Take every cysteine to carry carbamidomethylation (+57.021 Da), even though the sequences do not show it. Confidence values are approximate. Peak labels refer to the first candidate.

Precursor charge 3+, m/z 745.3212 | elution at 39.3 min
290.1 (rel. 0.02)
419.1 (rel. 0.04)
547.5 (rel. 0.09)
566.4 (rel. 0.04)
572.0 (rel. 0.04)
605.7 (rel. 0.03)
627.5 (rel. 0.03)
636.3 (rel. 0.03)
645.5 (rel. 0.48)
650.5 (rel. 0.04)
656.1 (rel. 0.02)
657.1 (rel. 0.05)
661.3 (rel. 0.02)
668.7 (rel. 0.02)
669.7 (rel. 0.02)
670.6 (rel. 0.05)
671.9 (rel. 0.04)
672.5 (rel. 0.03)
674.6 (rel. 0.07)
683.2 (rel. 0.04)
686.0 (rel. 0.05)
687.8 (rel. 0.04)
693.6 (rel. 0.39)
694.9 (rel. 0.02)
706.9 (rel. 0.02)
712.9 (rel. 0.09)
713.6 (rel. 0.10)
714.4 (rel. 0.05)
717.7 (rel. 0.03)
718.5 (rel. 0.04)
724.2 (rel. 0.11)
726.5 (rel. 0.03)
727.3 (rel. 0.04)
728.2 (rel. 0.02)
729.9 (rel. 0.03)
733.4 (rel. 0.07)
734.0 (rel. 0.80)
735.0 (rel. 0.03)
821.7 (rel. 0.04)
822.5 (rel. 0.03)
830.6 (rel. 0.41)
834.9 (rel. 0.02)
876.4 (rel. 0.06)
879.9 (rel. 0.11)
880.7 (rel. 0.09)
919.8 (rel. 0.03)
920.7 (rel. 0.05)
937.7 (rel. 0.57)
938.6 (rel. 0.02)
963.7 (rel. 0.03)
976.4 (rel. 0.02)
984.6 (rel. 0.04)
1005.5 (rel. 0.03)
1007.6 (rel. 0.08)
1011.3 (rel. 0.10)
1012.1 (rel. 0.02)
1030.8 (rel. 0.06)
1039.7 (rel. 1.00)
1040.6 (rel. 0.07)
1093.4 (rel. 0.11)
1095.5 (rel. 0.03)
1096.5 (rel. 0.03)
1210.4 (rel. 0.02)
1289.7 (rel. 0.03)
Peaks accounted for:
y2 +DR: 290.1
y4 +FE: 566.4
y5 +F: 713.6
y6 +Y: 876.4
y7 +E: 1005.5
y9 2+ +EH: 636.3
y10 2+ +V: 686.0
y12 2+ +CE: 830.6
y13 2+ +V: 879.9
y14 2+ +D: 937.7
y15 2+ +M[Oxidation]: 1011.3
y16 2+ +G: 1039.7
y16 3+: 693.6
b14 2+: 834.9
y5 isotope: 714.4
Top candidate: GVGM[Oxidation]DVCEVEHEYFFEDR
Probability correct: 90%
Alternatives: none in contention
Elemental formula: C96H136N24O34S2
Theoretical neutral mass: 2232.9092 Da
Error: +14.6 ppm
Explained intensity: 47%
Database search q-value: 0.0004
Protein: D-lactate dehydrogenase (ldhA, A0A136WBX3)
Taxon: Anaerotignum neopropionicum
Measured neutral mass: 2232.942 Da

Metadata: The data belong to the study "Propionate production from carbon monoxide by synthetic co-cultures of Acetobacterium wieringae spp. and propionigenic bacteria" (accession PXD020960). The study's record names Acetobacterium wieringae and Anaerotignum neopropionicum DSM 3847. The peptides come from proteins digested with trypsin. Measured on LTQ Orbitrap (CID). Fragment tolerance: 0.5 m/z.